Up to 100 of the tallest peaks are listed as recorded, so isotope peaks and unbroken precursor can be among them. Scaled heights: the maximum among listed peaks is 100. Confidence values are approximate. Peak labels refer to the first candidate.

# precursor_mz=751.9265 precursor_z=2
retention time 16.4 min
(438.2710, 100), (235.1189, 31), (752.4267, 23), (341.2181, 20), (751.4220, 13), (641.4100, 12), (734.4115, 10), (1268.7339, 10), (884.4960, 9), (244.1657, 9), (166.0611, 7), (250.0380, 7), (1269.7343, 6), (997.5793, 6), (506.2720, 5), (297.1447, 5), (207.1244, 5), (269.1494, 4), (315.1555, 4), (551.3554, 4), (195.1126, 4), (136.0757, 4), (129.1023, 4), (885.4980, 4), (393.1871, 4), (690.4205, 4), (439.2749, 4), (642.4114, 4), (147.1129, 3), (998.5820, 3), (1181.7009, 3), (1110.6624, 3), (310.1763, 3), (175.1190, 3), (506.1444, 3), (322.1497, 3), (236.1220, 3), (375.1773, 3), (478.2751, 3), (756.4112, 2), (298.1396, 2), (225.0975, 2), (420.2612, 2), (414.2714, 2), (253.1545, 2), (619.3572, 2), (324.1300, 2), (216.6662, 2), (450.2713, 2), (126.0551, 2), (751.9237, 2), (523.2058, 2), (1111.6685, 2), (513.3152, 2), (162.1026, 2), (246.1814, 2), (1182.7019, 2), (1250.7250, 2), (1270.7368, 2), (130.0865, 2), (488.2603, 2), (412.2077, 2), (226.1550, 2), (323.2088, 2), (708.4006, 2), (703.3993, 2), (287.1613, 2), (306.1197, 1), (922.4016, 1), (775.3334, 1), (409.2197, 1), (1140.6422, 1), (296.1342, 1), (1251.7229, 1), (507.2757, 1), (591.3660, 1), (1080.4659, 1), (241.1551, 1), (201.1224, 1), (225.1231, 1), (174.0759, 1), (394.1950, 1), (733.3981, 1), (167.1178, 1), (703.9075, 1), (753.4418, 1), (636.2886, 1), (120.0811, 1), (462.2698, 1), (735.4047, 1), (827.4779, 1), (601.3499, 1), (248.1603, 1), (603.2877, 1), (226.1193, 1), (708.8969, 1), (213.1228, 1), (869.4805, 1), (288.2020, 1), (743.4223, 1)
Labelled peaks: 129.1023 -> y1-H2O; 130.0865 -> y1-NH3; 147.1129 -> y1; 207.1244 -> a2; 235.1189 -> b2; 236.1220 -> b2 13C; 296.1342 -> int HSA; 322.1497 -> b3; 375.1773 -> b4-H2O; 393.1871 -> b4; 409.2197 -> int HSAL; 414.2714 -> y4; 478.2751 -> a5; 488.2603 -> b5-H2O; 506.2720 -> b5; 507.2757 -> b5 13C; 591.3660 -> a6; 601.3499 -> b6-H2O; 619.3572 -> b6; 641.4100 -> y6; 642.4114 -> y6 13C; 703.3993 -> y14²⁺; 703.9075 -> y14²⁺ 13C; 751.9237 -> precursor²⁺; 827.4779 -> y8; 884.4960 -> y9; 885.4980 -> y9 13C; 997.5793 -> y10; 998.5820 -> y10 13C; 1110.6624 -> y11; 1111.6685 -> y11 13C; 1181.7009 -> y12; 1182.7019 -> y12 13C; 1250.7250 -> y13-H2O; 1251.7229 -> y13-H2O 13C; 1268.7339 -> y13; 1269.7343 -> y13 13C; 1270.7368 -> y13 13C2
Candidates:
1. PHSALLGADARPGLK: 0.99
Elemental formula: C66H111N21O19; Theoretical neutral mass: 1501.8365 Da; Precursor error: +1.3 ppm; Intensity explained: 34%; Bond coverage: 10 of 14; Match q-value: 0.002; Source protein: LEM domain-containing protein 2 (Lemd2, Q6DVA0); Organism: Mus musculus

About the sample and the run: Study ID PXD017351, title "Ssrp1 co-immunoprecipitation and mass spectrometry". In terms of species, the sample is from Mus musculus. Recorded for this sample: strain: E14 embryonic stem cells; material: cells; treatment: bait: 3HA-Ssrp1; extract: anti-HA immunoprecipitation. The protein sample was treated with trypsin for digestion. Fragmentation by HCD; spectra measured on Q Exactive.